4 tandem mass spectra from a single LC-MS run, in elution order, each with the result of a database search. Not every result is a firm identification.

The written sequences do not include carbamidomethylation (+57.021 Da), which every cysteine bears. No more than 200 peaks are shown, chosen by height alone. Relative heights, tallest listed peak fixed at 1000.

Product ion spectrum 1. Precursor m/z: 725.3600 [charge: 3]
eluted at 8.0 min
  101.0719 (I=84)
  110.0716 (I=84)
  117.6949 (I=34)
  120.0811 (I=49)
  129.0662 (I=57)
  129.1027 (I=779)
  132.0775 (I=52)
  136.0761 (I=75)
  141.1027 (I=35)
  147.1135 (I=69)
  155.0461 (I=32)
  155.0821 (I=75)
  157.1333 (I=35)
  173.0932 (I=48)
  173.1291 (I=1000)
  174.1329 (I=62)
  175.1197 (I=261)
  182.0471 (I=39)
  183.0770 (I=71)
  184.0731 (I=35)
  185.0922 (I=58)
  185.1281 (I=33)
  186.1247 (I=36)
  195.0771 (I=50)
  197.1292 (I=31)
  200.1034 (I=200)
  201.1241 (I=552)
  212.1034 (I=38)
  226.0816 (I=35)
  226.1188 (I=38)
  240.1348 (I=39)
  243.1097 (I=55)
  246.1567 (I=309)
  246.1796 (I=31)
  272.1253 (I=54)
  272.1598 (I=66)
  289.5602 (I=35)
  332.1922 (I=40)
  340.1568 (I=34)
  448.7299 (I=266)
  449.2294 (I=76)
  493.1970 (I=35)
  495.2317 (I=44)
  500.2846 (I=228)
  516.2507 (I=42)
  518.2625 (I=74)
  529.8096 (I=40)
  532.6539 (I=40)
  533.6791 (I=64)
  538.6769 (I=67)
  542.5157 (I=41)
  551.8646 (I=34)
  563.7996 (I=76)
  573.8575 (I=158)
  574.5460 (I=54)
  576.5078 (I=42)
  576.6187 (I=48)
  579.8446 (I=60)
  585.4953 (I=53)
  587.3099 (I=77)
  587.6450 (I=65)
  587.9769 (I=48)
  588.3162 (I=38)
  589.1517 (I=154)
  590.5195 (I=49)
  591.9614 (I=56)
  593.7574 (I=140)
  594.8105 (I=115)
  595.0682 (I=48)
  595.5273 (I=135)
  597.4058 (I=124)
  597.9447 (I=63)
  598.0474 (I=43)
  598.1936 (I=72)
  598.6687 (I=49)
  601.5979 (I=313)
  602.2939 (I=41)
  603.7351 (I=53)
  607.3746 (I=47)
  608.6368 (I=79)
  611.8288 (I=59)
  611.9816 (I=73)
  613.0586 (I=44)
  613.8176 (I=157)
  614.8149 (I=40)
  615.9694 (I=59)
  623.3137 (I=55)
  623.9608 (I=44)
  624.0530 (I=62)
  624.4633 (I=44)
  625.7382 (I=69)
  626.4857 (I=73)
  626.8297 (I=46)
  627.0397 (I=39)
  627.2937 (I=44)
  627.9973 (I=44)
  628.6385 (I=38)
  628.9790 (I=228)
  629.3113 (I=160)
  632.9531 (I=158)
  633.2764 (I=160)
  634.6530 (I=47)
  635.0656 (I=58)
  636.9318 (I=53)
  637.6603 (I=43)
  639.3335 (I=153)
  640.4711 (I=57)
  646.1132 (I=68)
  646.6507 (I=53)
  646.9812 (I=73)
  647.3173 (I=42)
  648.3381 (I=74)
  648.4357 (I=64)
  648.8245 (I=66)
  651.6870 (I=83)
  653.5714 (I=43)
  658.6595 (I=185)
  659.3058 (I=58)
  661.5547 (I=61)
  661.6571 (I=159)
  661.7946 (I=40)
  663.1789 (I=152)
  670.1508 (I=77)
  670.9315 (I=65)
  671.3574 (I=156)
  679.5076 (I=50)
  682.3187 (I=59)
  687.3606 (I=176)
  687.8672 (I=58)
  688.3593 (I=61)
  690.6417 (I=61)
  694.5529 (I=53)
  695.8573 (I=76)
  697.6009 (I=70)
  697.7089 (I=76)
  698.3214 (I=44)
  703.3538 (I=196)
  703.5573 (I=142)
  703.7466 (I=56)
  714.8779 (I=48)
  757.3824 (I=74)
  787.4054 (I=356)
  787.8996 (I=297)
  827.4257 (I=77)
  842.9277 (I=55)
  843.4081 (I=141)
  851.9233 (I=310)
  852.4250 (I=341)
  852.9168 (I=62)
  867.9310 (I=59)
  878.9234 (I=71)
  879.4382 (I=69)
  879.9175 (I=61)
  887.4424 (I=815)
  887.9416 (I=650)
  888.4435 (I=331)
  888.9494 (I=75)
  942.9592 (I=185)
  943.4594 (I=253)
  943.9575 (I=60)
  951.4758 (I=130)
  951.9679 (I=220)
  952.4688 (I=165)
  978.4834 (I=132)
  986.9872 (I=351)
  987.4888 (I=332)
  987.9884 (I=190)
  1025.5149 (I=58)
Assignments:
175.1197: y1 +R
246.1567: y2 +A
495.2317: y8++
623.3137: y10++ +QK
687.3606: y11++ +K
787.4054: y13++ +AE
851.9233: y14++ +E
887.4424: y15++ +A
951.4758: y16++ +Q
634.6530: y16+++
986.9872: y17++ +A
201.1241: b2 +SL
272.1598: b3 +A
757.3824: b14++
843.4081: y7-NH3
842.9277: y14-H2O++
878.9234: y15-NH3++
942.9592: y16-NH3++
978.4834: y17-NH3++
648.3381: b12-H2O++
648.8245: b12-NH3++
173.1291: a2
272.1253: AEA internal
101.0719: immonium Q
174.1329: a2 M+1
687.8672: y11++ M+1
852.4250: y14++ M+1
887.9416: y15++ M+1
888.4435: y15++ M+2
888.9494: y15++ M+3
943.4594: y16-NH3++ M+1
943.9575: y16-NH3++ M+2
987.4888: y17++ M+1
987.9884: y17++ M+2
Best candidate: SLAQAEAEKQKEEAEREAR selected as M+1 - likely, 80% or SLAQ(deam)AEAEKQKEEAEREAR - long shot, 10%
The 1 Da shift has two readings: isotope or deamidation.
Organism: Homo sapiens

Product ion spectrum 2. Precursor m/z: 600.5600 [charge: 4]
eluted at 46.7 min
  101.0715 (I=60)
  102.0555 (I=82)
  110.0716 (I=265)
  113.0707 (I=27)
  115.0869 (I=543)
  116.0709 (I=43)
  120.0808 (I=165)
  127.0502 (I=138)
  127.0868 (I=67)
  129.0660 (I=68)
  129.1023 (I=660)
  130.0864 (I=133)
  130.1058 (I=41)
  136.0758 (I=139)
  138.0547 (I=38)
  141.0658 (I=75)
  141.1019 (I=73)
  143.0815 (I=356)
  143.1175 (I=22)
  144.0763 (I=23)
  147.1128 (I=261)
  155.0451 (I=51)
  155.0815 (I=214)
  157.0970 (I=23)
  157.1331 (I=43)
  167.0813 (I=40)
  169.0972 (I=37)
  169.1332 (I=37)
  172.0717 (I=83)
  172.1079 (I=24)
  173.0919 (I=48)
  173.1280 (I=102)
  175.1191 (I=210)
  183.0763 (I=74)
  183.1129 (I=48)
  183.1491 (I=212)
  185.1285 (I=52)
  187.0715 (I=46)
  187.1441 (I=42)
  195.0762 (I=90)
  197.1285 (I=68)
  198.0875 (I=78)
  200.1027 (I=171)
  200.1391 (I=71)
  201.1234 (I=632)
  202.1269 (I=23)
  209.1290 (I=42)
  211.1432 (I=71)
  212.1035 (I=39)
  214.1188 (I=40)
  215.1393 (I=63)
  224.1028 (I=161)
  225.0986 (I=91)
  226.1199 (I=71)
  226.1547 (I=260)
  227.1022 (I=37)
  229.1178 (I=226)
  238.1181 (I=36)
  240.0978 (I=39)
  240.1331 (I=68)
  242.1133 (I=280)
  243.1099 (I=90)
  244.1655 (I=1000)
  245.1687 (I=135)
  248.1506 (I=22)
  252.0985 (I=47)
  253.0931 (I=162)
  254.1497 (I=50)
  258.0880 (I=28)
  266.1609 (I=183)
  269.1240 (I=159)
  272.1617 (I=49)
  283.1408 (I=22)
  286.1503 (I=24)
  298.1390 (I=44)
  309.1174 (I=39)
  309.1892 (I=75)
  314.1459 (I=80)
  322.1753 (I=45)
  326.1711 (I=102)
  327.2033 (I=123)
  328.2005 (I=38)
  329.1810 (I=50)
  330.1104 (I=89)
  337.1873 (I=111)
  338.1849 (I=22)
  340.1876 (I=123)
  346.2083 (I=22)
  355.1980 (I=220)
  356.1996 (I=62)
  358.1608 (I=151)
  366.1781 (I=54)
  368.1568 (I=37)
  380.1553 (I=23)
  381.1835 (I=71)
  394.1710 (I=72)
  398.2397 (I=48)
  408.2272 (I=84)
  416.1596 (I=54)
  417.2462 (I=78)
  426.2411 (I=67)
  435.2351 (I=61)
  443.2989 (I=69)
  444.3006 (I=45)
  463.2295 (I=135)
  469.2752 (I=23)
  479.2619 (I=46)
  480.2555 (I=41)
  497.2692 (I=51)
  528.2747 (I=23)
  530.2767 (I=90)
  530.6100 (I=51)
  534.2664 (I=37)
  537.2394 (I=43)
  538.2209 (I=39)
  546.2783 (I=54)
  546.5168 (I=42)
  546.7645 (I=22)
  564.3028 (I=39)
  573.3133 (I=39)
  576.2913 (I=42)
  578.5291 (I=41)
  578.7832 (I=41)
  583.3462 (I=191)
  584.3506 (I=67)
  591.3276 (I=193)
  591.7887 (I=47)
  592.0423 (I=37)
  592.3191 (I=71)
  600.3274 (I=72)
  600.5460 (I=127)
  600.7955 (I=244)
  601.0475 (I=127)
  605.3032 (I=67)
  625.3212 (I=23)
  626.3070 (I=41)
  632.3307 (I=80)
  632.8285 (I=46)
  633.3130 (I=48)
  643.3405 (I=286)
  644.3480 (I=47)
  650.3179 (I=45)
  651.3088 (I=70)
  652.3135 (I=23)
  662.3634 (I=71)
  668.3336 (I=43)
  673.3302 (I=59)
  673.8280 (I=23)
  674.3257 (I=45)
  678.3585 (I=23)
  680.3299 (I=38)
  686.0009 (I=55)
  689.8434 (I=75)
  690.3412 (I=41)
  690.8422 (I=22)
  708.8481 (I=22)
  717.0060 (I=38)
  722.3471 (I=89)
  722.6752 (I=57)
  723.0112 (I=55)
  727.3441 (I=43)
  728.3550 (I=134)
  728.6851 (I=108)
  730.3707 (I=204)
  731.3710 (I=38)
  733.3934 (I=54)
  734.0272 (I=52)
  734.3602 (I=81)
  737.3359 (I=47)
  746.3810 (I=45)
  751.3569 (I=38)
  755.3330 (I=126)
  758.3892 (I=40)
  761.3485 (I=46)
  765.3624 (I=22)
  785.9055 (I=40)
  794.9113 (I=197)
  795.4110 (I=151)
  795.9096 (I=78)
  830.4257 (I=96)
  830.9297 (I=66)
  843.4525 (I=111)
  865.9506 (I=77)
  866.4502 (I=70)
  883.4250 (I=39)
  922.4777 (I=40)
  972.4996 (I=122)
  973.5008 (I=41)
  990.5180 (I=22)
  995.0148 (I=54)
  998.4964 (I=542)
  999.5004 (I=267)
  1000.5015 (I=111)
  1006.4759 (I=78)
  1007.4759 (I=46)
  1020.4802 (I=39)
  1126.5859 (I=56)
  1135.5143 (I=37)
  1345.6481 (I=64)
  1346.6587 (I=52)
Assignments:
147.1128: y1 +K
244.1655: y2 +P
583.3462: y5 +PLE
998.4964: y9
1126.5859: y10 +K
632.3307: y11++ +H
689.8434: y12++ +D
746.3810: y13++ +I
794.9113: y14++ +P
530.2767: y14+++
830.4257: y15++ +A
865.9506: y16++ +A
143.0815: b2 +AA
200.1027: b3 +G
314.1459: b4 +N
668.3336: b8
129.1023: y1-H2O
130.0864: y1-NH3
226.1547: y2-H2O
355.1980: y3-H2O
785.9055: y14-H2O++
394.1710: b5-NH3
537.2394: b7-H2O
538.2209: b7-NH3
651.3088: b8-NH3
722.3471: b9-NH3
115.0869: a2
172.1079: a3
286.1503: a4
224.1028: PGS-H2O internal
240.1331: AAP internal
242.1133: PGS internal
243.1099: AGN internal
254.1497: SLA-H2O internal
269.1240: GNP internal
272.1617: SLA internal
322.1753: PLE-H2O internal
326.1711: PID internal
329.1810: GSLA internal
340.1876: PLE internal
366.1781: IDH internal
416.1596: PCSA internal
463.2295: PIDH internal
497.2692: PGSLAA internal
591.3276: PIDHK internal
102.0555: immonium E
110.0716: immonium H
130.1058: y1-H2O M+1
245.1687: y2 M+1
356.1996: y3-H2O M+1
530.6100: y14+++ M+1
584.3506: y5 M+1
632.8285: y11++ M+1
652.3135: b8-NH3 M+1
690.3412: y12++ M+1
690.8422: y12++ M+2
795.4110: y14++ M+1
795.9096: y14++ M+2
830.9297: y15++ M+1
866.4502: y16++ M+1
999.5004: y9 M+1
1000.5015: y9 M+2
Best candidate: AAGNPGSLAAPIDHKPCSAPLEPK selected as M+1 - very likely, 85%
Elemental formula: C104H168N30O33S
Organism: Homo sapiens

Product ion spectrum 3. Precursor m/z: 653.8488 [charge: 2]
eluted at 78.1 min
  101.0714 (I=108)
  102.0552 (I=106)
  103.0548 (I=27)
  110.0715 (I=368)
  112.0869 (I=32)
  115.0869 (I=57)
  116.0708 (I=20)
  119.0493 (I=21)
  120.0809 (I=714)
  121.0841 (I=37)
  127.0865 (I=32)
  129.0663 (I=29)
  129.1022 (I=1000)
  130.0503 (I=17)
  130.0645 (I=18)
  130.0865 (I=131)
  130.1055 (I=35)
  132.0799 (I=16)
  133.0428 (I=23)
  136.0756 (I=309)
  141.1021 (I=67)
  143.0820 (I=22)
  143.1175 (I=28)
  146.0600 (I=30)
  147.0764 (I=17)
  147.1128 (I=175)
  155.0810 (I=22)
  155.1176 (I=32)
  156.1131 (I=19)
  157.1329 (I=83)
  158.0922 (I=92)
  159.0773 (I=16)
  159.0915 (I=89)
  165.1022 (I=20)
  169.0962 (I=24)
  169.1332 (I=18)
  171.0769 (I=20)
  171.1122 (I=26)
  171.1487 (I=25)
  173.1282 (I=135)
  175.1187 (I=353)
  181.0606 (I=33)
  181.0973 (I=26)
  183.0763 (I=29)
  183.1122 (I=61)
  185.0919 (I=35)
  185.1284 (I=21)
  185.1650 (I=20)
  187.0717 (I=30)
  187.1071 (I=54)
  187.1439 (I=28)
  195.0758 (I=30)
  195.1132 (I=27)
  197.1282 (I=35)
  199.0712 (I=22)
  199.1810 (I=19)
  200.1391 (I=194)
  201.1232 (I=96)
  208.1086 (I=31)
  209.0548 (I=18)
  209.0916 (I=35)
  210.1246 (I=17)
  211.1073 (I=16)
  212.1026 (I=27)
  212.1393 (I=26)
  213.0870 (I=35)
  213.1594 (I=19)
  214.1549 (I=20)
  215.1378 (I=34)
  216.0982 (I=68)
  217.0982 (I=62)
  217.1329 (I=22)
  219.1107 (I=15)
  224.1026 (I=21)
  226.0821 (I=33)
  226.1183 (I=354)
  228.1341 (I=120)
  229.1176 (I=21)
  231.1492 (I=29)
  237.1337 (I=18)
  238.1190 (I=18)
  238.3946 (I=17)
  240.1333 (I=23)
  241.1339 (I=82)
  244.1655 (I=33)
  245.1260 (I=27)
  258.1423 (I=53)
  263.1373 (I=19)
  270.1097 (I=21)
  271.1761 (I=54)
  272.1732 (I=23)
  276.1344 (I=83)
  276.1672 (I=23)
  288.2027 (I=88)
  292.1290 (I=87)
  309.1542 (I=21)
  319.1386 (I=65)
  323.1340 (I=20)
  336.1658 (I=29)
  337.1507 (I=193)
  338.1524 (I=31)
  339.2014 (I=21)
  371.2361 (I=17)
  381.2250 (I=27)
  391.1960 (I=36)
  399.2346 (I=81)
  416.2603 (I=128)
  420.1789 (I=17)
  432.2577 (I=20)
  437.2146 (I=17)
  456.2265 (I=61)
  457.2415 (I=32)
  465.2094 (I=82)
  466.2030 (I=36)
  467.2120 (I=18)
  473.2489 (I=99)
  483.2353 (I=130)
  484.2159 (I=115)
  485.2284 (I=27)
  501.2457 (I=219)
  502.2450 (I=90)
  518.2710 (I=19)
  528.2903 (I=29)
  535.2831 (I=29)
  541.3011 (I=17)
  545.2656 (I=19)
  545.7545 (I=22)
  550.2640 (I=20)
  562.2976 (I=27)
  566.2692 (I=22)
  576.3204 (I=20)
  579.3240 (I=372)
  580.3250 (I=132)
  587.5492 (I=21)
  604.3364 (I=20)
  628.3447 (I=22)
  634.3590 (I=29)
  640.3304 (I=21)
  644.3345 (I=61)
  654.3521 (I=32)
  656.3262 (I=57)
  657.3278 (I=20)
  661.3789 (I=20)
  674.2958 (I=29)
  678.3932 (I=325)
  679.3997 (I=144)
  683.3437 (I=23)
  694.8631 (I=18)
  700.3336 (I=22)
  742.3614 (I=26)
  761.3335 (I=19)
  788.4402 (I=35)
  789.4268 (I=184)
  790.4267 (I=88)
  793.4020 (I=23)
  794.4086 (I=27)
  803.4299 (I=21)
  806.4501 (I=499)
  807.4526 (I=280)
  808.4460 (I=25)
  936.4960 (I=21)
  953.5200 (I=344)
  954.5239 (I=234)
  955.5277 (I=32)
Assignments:
175.1187: y1 +R
288.2027: y2 +L
416.2603: y3 +Q
579.3240: y4 +Y
678.3932: y5 +V
806.4501: y6 +Q
953.5200: y7 +F
226.0821: b2 +(pyro)-QN
501.2457: b4 +KF
158.0922: y1-NH3
271.1761: y2-NH3
399.2346: y3-NH3
562.2976: y4-NH3
789.4268: y6-NH3
936.4960: y7-NH3
209.0548: b2-NH3
336.1658: b3-H2O
337.1507: b3-NH3
483.2353: b4-H2O
484.2159: b4-NH3
437.2146: b7-H2O++
473.2489: a4
200.1391: QV-CO internal
228.1341: QV internal
263.1373: VY internal
276.1344: FQ internal
292.1290: YQ internal
391.1960: QVY internal
518.2710: NKFQ internal
101.0714: immonium Q
112.0869: immonium R-NH3
120.0809: immonium F
136.0756: immonium Y
121.0841: immonium F M+1
338.1524: b3-NH3 M+1
502.2450: b4 M+1
580.3250: y4 M+1
679.3997: y5 M+1
790.4267: y6-NH3 M+1
807.4526: y6 M+1
954.5239: y7 M+1
955.5277: y7 M+2
Best candidate: (pyro)-QNKFQVYQLR - near certain, 99%
Elemental formula: C60H91N17O16
Organism: Homo sapiens

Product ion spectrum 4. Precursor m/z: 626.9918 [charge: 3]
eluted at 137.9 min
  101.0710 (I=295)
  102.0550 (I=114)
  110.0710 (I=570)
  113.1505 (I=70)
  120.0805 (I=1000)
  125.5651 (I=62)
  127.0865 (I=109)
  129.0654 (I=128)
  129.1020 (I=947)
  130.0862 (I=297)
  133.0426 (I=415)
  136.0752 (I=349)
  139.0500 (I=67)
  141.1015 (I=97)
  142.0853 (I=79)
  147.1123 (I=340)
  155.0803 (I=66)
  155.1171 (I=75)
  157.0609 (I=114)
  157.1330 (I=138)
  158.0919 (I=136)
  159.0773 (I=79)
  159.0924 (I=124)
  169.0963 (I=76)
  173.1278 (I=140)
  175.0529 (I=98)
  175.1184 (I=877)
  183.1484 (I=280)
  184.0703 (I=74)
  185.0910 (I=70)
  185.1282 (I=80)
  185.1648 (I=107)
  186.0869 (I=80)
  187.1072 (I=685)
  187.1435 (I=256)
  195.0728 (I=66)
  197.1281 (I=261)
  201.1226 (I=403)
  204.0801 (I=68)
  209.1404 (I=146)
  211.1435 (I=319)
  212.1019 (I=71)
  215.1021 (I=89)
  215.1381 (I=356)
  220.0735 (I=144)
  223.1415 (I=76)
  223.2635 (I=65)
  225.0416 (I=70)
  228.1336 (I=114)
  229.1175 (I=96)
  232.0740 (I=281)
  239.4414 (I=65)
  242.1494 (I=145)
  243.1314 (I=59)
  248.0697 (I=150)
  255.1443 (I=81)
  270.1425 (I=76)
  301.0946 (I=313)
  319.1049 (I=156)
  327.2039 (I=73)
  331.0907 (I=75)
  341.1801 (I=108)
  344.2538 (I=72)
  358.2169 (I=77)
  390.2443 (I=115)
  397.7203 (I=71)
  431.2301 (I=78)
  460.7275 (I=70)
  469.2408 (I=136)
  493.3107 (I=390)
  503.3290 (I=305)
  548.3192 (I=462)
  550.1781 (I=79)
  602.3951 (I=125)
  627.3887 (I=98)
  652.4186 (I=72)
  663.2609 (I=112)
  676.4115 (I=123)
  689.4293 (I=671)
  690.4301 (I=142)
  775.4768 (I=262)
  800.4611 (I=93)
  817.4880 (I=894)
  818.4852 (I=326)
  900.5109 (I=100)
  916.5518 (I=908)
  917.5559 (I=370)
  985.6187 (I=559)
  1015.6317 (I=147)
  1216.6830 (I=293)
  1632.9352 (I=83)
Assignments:
175.1184: y1 +R
390.2443: y3 +SK
503.3290: y4 +L
602.3951: y5 +V
689.4293: y6 +S
817.4880: y7 +Q
916.5518: y8 +V
1015.6317: y9 +V
1216.6830: y11 +NS
248.0697: b2 +CS
319.1049: b3 +A
550.1781: b5 +CA
663.2609: b6 +L
158.0919: y1-NH3
800.4611: y7-NH3
301.0946: b3-H2O
133.0426: a1
220.0735: a2
327.2039: VVQ internal
101.0710: immonium Q
690.4301: y6 M+1
818.4852: y7 M+1
917.5559: y8 M+1
Best candidate: CSACALNSVVQSVLSKR - near certain, 99%
Elemental formula: C76H135N25O26S2
Organism: Homo sapiens

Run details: Sample: Homo sapiens. Sample conditions: strain: primary human umbilical vein endothelial cells (HUVEC); material: cells; extract: nuclear protein fraction; treatment: untreated control; method: Q Exactive, data-dependent label-free. The protease here was trypsin. The technique used to fragment the peptides was HCD.